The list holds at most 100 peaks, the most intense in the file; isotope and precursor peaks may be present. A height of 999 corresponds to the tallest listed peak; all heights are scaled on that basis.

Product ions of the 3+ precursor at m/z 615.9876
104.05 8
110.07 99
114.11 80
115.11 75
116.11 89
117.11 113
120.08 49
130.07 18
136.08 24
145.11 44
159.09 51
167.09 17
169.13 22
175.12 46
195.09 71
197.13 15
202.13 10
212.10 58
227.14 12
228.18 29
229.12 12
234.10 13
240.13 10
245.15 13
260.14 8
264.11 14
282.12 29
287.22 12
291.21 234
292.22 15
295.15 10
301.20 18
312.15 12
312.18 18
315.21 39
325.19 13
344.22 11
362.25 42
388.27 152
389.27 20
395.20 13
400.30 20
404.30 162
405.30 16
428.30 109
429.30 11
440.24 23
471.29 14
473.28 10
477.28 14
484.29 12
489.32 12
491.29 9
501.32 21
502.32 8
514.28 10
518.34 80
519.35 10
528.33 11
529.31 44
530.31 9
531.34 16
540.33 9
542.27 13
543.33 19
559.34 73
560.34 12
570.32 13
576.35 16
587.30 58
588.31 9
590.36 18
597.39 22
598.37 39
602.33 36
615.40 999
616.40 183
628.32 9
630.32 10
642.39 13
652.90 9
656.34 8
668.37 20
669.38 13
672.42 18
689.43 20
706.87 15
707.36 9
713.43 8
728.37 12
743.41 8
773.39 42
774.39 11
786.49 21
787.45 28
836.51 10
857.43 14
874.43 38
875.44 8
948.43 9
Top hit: [iTRAQ4plex]-GLLMLDGQTWFQHR
Reliability: very high
Mods: an iTRAQ 4-plex tag on the N-terminus
Formula: C81[13C]3H128N23[15N]O21S
Calculated monoisotopic mass: 1844.9478 Da
Error: -3.7 ppm
Backbone bonds with an ion: 12 of 13
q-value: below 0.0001
Protein: Cytochrome P450 4A12A (Cyp4a12a, Q91WL5)
Protein's organism: Mus musculus
Measured neutral mass: 1844.941 Da
Order taken from the database: G7-Q8
Labelled peaks: {"175.12": "y1", "312.18": "y2", "440.24": "y3", "587.30": "y4", "773.39": "y5", "874.43": "y6", "202.13": "b1", "315.21": "b2", "428.30": "b3", "559.34": "b4", "672.42": "b5", "787.45": "b6", "295.15": "y2-NH3", "287.22": "a2", "400.30": "a3", "531.34": "a4", "104.05": "Imm-M", "110.07": "Imm-H", "120.08": "Imm-F", "159.09": "Imm-W", "145.11": "tag ion", "114.11": "reporter", "115.11": "reporter", "116.11": "reporter", "117.11": "reporter", "429.30": "b3 iso1", "560.34": "b4 iso1", "588.31": "y4 iso1", "774.39": "y5 iso1", "875.44": "y6 iso1"}

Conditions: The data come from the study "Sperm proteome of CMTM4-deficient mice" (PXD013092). The sample analysed here came from Mus musculus. Experimental condition: material: sperm; itraq mix: Cmtm4 knockout and wild type. The protease used was trypsin. The mass spectrometer used for acquisition was Q Exactive.